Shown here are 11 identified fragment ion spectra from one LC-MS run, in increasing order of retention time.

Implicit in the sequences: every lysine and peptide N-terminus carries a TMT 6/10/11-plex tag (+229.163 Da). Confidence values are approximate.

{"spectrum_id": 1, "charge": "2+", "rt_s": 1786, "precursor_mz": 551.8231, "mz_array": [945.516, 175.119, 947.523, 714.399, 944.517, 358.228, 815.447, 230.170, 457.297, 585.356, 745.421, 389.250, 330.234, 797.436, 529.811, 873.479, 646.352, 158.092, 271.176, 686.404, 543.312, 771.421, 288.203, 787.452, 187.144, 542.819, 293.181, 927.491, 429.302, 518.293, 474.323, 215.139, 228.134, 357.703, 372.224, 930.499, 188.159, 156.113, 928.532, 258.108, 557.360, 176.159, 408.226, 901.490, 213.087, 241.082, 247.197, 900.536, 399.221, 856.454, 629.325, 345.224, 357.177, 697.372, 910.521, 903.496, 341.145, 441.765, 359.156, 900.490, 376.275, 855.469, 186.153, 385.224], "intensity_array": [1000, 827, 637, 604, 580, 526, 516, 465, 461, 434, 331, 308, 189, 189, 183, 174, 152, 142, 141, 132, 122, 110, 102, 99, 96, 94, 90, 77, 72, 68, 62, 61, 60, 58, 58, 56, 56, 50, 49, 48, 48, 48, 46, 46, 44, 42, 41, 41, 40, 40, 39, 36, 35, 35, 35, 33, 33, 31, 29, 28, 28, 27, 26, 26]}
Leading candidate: QVQETIR
Probability: 99%
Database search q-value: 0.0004 | Protein: Enhancer of mRNA-decapping protein 4 homolog (Ge-1, Q9VKK1) | Residues: 1185-1191
Explained peaks:
  175.119 y1
  288.203 y2
  389.250 y3
  518.293 y4
  646.352 y5
  745.421 y6
  358.228 b1
  457.297 b2
  585.356 b3
  714.399 b4
  815.447 b5
  928.532 b6
  158.092 y1-NH3
  271.176 y2-NH3
  372.224 y3-NH3
  629.325 y5-NH3
  697.372 b4-NH3
  797.436 b5-H2O
  910.521 b6-H2O
  330.234 a1
  429.302 a2
  557.360 a3
  686.404 a4
  787.452 a5
  900.536 a6
  542.819 prec-H2O++
  543.312 prec-NH3++
  187.144 TI-CO internal
  215.139 TI internal
  228.134 VQ internal
  258.108 QE internal
  341.145 QET-H2O internal
  357.177 VQE internal
  359.156 QET internal
  230.170 cleaved tag

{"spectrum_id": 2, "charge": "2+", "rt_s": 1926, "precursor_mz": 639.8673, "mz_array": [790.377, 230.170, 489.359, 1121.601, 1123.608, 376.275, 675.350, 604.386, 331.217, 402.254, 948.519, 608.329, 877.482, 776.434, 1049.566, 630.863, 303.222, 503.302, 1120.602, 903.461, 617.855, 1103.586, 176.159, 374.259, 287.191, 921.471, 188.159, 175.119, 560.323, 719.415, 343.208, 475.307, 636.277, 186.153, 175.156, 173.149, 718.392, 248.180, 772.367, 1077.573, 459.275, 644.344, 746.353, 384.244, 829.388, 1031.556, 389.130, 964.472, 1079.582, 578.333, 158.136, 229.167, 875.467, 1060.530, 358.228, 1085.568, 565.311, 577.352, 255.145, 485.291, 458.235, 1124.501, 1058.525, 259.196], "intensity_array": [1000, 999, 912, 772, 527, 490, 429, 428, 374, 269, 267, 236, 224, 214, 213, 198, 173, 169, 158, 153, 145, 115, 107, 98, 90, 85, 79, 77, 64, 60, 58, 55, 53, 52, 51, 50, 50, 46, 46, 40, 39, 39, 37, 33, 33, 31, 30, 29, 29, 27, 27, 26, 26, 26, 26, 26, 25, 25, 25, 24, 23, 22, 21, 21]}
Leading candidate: TATGDDIK
Probability: 99%
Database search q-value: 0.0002
Explained peaks:
  376.275 y1
  489.359 y2
  604.386 y3
  719.415 y4
  776.434 y5
  877.482 y6
  948.519 y7
  331.217 b1
  402.254 b2
  503.302 b3
  560.323 b4
  675.350 b5
  790.377 b6
  903.461 b7
  384.244 b2-H2O
  485.291 b3-H2O
  772.367 b6-H2O
  303.222 a1
  374.259 a2
  475.307 a3
  875.467 a7
  630.863 prec-H2O++
  389.130 TGDD internal
  230.170 cleaved tag

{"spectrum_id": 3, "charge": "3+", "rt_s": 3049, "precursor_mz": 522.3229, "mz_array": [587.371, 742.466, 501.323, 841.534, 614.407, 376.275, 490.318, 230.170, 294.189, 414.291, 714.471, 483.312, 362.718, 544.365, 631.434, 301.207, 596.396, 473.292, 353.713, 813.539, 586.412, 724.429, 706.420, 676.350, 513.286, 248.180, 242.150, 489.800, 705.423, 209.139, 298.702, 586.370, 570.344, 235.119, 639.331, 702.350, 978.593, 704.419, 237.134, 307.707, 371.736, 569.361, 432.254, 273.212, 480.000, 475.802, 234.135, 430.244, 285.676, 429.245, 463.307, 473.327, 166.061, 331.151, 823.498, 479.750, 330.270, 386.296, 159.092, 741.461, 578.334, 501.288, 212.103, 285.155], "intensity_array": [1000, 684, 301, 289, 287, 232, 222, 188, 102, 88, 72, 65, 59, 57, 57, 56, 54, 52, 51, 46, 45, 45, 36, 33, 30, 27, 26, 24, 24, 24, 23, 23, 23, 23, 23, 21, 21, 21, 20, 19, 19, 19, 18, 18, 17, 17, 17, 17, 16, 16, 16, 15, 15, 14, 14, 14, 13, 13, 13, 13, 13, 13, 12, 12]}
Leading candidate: ALSIQVHPNK
Probability: 99%
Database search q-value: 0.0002 | Protein: mannose-6-phosphate isomerase (Mpi, Q9VH77) | Residues: 82-91
Explained peaks:
  376.275 y1
  490.318 y2
  587.371 y3
  294.189 y3++
  724.429 y4
  362.718 y4++
  823.498 y5
  301.207 b1
  414.291 b2
  501.323 b3
  614.407 b4
  742.466 b5
  841.534 b6
  978.593 b7
  489.800 b7++
  473.292 y2-NH3
  569.361 y3-H2O
  570.344 y3-NH3
  285.676 y3-NH3++
  706.420 y4-H2O
  483.312 b3-H2O
  596.396 b4-H2O
  273.212 a1
  386.296 a2
  473.327 a3
  586.412 a4
  714.471 a5
  813.539 a6
  209.139 VH-CO internal
  212.103 PN internal
  235.119 HP internal
  237.134 VH internal
  242.150 IQ internal
  230.170 cleaved tag

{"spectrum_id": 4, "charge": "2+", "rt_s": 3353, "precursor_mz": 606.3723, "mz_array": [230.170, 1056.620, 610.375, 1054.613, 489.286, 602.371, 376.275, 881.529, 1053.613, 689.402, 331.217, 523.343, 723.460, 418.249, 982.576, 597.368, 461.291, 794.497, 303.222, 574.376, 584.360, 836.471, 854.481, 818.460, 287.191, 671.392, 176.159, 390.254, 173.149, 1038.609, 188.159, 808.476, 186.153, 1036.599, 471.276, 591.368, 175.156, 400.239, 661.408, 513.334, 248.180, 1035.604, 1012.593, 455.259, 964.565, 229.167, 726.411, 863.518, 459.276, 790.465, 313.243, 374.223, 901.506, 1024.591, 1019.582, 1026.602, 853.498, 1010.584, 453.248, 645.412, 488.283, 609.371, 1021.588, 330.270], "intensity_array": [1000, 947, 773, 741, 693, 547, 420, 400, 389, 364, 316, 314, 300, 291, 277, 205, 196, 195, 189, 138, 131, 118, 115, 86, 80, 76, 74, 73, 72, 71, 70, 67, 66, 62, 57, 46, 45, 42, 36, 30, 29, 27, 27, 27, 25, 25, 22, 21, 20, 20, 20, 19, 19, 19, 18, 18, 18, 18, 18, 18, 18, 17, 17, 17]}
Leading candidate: TSAISFK
Probability: 99%
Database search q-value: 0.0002 | Protein: Fatty acid-binding protein, muscle (fabp, Q8INK3) | Residues: 59-65
Explained peaks:
  376.275 y1
  523.343 y2
  610.375 y3
  723.460 y4
  794.497 y5
  881.529 y6
  331.217 b1
  418.249 b2
  489.286 b3
  602.371 b4
  689.402 b5
  836.471 b6
  863.518 y6-H2O
  400.239 b2-H2O
  471.276 b3-H2O
  584.360 b4-H2O
  671.392 b5-H2O
  818.460 b6-H2O
  303.222 a1
  390.254 a2
  461.291 a3
  574.376 a4
  661.408 a5
  808.476 a6
  597.368 prec-H2O++
  230.170 cleaved tag

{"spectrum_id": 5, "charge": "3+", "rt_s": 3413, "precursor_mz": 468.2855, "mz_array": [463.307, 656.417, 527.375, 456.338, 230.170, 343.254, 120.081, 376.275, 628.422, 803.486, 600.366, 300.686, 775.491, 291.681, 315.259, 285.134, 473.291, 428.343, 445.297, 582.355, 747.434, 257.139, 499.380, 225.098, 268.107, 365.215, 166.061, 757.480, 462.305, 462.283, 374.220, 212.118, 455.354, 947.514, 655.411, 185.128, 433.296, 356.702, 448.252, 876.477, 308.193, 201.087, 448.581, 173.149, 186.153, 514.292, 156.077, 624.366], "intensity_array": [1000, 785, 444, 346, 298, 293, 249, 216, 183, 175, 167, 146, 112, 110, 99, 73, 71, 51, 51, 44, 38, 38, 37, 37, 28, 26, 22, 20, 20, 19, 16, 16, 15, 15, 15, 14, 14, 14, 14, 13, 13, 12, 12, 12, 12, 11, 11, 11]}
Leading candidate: LIAEFHSK
Probability: 99%
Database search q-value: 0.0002
Explained peaks:
  376.275 y1
  463.307 y2
  600.366 y3
  300.686 y3++
  747.434 y4
  374.220 y4++
  876.477 y5
  947.514 y6
  343.254 b1
  456.338 b2
  527.375 b3
  656.417 b4
  803.486 b5
  514.292 b7++
  445.297 y2-H2O
  582.355 y3-H2O
  291.681 y3-H2O++
  365.215 y4-H2O++
  315.259 a1
  428.343 a2
  499.380 a3
  628.422 a4
  775.491 a5
  462.283 prec-H2O+++
  185.128 IA internal
  201.087 AE internal
  225.098 HS internal
  257.139 FH-CO internal
  285.134 FH internal
  120.081 Imm-F
  230.170 cleaved tag

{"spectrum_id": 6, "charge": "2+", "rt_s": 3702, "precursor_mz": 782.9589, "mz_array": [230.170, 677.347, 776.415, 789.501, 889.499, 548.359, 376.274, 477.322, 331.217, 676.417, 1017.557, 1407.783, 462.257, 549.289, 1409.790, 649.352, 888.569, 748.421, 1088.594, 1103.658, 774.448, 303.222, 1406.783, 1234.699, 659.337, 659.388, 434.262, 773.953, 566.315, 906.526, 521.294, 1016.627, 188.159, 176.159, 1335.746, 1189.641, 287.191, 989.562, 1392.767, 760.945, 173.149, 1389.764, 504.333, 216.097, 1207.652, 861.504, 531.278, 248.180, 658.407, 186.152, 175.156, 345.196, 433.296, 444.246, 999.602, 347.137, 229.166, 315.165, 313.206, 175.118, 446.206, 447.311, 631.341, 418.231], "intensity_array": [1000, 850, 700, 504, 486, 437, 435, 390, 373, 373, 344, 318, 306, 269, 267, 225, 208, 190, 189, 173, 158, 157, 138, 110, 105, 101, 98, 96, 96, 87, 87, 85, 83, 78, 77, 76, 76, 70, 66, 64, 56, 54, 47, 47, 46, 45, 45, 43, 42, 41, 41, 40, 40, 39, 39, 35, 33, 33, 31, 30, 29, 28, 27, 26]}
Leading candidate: TMSQVLQATK
Probability: 99%
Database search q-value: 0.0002 | Protein: Nuclear pore complex protein Nup93-1 (Nup93-1, Q9XZ06) | Residues: 29-38
Explained peaks:
  376.274 y1
  477.322 y2
  548.359 y3
  676.417 y4
  789.501 y5
  888.569 y6
  1016.627 y7
  1103.658 y8
  1234.699 y9
  331.217 b1
  462.257 b2
  549.289 b3
  677.347 b4
  776.415 b5
  889.499 b6
  1017.557 b7
  1088.594 b8
  1189.641 b9
  658.407 y4-H2O
  659.388 y4-NH3
  999.602 y7-NH3
  444.246 b2-H2O
  531.278 b3-H2O
  659.337 b4-H2O
  303.222 a1
  434.262 a2
  521.294 a3
  649.352 a4
  748.421 a5
  861.504 a6
  989.562 a7
  773.953 prec-H2O++
  774.448 prec-NH3++
  216.097 SQ internal
  315.165 SQV internal
  347.137 MSQ internal
  446.206 MSQV internal
  230.170 cleaved tag

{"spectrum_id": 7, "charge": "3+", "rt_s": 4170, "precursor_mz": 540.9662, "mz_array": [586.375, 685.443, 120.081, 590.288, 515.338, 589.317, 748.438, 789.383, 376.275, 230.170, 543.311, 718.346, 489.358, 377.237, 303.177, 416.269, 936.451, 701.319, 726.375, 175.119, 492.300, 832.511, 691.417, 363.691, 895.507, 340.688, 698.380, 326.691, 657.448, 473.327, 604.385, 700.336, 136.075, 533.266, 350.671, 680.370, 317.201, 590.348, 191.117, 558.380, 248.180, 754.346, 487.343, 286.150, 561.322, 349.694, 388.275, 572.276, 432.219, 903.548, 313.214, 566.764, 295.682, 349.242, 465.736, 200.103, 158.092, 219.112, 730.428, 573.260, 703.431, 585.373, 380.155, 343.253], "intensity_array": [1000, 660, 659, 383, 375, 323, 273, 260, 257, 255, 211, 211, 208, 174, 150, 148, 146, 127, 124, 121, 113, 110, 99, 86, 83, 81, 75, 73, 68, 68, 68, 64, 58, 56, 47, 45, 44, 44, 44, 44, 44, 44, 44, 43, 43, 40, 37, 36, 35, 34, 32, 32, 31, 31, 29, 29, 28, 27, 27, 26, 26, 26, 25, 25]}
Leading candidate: SVVAVFAQGTEQR
Probability: 99%
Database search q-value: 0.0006
Explained peaks:
  175.119 y1
  303.177 y2
  432.219 y3
  533.266 y4
  590.288 y5
  718.346 y6
  789.383 y7
  936.451 y8
  317.201 b1
  416.269 b2
  515.338 b3
  586.375 b4
  685.443 b5
  832.511 b6
  903.548 b7
  158.092 y1-NH3
  286.150 y2-NH3
  572.276 y5-H2O
  573.260 y5-NH3
  700.336 y6-H2O
  701.319 y6-NH3
  350.671 y6-H2O++
  388.275 a2
  487.343 a3
  558.380 a4
  657.448 a5
  191.117 FA-CO internal
  200.103 AQ internal
  219.112 FA internal
  120.081 Imm-F
  230.170 cleaved tag

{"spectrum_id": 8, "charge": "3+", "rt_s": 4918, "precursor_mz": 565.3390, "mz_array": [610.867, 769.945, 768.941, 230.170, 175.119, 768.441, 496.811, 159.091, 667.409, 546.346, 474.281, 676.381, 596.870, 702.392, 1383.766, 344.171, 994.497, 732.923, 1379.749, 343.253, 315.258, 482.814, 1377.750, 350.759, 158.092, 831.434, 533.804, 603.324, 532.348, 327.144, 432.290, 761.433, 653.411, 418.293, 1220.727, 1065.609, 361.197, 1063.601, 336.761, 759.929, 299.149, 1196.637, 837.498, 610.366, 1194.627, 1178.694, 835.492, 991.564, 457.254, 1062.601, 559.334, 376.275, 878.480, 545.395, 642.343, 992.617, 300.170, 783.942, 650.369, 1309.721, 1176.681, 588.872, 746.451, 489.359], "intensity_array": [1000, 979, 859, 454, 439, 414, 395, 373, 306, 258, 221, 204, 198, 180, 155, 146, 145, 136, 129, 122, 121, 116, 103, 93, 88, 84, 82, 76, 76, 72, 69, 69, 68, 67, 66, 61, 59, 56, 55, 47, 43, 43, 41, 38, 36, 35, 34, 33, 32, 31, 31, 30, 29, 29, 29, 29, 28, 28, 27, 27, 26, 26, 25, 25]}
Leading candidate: IKYEVELWR
Probability: 99%
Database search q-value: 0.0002 | Protein: RE14195p (Dmel\CG6225, Q9VG44) | Residues: 404-412
Explained peaks:
  175.119 y1
  361.197 y2
  474.281 y3
  603.324 y4
  702.392 y5
  831.434 y6
  994.497 y7
  676.381 y8++
  343.253 b1
  350.759 b2++
  432.290 b3++
  992.617 b4
  496.811 b4++
  546.346 b5++
  1220.727 b6
  610.867 b6++
  667.409 b7++
  158.092 y1-NH3
  344.171 y2-NH3
  457.254 y3-NH3
  315.258 a1
  559.334 prec-H2O+++
  300.170 LW internal
  650.369 KYE internal
  159.091 Imm-W
  230.170 cleaved tag

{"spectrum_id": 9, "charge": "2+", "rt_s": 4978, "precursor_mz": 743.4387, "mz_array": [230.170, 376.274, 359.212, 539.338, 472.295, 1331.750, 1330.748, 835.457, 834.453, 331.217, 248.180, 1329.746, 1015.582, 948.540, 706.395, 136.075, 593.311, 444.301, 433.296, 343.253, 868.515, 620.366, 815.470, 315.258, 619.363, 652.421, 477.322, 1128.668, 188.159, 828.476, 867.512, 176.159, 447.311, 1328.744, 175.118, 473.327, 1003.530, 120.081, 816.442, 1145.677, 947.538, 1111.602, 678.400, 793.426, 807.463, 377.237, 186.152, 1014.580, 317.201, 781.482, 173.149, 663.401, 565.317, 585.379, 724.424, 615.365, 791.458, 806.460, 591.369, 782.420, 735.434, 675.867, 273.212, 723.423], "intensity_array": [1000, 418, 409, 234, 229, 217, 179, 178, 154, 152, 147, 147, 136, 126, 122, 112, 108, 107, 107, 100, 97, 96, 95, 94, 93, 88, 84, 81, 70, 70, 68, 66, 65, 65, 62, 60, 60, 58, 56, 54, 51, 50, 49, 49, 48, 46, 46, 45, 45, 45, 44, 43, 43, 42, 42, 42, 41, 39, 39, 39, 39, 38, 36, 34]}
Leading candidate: EIFSQIYK
Probability: 99%
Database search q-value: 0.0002
Explained peaks:
  376.274 y1
  539.338 y2
  652.421 y3
  867.512 y5
  1014.580 y6
  359.212 b1
  472.295 b2
  619.363 b3
  706.395 b4
  834.453 b5
  947.538 b6
  816.442 b5-H2O
  331.217 a1
  444.301 a2
  591.369 a3
  678.400 a4
  806.460 a5
  120.081 Imm-F
  136.075 Imm-Y
  230.170 cleaved tag

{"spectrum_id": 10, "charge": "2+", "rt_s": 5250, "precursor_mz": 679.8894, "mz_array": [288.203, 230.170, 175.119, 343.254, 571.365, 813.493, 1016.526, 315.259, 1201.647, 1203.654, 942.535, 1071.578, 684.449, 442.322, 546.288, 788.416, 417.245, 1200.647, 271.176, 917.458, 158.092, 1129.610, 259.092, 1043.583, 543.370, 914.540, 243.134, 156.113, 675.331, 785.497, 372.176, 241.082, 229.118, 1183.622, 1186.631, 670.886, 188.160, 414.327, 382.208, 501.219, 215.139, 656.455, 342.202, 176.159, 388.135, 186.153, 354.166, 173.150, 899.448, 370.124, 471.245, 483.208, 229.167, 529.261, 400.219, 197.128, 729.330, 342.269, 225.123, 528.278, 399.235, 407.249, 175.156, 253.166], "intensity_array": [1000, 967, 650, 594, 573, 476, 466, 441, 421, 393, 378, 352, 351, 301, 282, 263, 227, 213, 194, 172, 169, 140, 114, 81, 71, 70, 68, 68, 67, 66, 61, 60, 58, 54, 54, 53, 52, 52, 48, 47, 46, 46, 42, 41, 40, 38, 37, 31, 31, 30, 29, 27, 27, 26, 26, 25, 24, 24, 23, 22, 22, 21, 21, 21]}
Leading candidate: IVELEEELR
Probability: 99%
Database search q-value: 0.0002
Explained peaks:
  175.119 y1
  288.203 y2
  417.245 y3
  546.288 y4
  675.331 y5
  788.416 y6
  917.458 y7
  1016.526 y8
  343.254 b1
  442.322 b2
  571.365 b3
  684.449 b4
  813.493 b5
  942.535 b6
  1071.578 b7
  158.092 y1-NH3
  271.176 y2-NH3
  399.235 y3-H2O
  400.219 y3-NH3
  528.278 y4-H2O
  529.261 y4-NH3
  899.448 y7-H2O
  315.259 a1
  414.327 a2
  543.370 a3
  656.455 a4
  785.497 a5
  914.540 a6
  1043.583 a7
  670.886 prec-H2O++
  215.139 EL-CO internal
  225.123 EL-H2O internal
  229.118 VE internal
  241.082 EE-H2O internal
  243.134 EL internal
  259.092 EE internal
  342.202 VEL internal
  354.166 ELE-H2O internal
  370.124 EEE-H2O internal
  372.176 ELE internal
  388.135 EEE internal
  471.245 VELE internal
  501.219 ELEE internal
  230.170 cleaved tag

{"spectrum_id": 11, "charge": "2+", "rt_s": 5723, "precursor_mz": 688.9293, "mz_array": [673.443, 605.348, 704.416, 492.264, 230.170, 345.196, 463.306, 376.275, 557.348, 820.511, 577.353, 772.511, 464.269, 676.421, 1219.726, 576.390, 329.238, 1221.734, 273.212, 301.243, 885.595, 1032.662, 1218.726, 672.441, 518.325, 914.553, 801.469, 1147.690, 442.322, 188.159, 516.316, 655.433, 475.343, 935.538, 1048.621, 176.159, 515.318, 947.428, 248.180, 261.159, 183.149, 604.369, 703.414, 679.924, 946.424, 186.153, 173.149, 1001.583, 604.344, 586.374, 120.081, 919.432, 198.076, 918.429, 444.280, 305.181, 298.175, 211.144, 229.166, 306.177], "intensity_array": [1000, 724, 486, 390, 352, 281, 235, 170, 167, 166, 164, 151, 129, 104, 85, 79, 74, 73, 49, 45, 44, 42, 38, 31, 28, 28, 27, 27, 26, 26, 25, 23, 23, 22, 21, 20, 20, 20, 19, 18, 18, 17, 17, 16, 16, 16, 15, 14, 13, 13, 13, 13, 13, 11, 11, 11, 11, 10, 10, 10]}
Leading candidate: DFLVPISK
Probability: 99%
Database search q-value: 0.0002 | Protein: DENN domain-containing protein Crag (Crag, Q9W3D3) | Residues: 571-578
Explained peaks:
  376.275 y1
  463.306 y2
  576.390 y3
  673.443 y4
  772.511 y5
  885.595 y6
  1032.662 y7
  345.196 b1
  492.264 b2
  605.348 b3
  704.416 b4
  801.469 b5
  914.553 b6
  1001.583 b7
  655.433 y4-H2O
  464.269 a2
  577.353 a3
  676.421 a4
  679.924 prec-H2O++
  183.149 PI-CO internal
  211.144 PI internal
  261.159 FL internal
  298.175 PIS internal
  120.081 Imm-F
  230.170 cleaved tag

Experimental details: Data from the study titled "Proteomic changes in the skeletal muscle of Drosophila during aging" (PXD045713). organism=Drosophila melanogaster. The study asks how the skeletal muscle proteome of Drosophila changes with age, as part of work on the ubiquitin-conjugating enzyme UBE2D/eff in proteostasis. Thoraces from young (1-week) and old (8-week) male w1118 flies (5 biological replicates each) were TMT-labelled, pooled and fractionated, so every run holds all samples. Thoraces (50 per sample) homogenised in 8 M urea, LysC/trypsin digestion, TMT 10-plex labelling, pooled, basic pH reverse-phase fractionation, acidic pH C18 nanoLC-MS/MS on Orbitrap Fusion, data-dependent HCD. Experimental condition: run type: fraction series; strain: w1118; material: thorax (skeletal muscle), male; mixed conditions: age 1 week and 8 weeks; fraction: 5. Enzyme: trypsin. These are HCD spectra acquired on Orbitrap Fusion.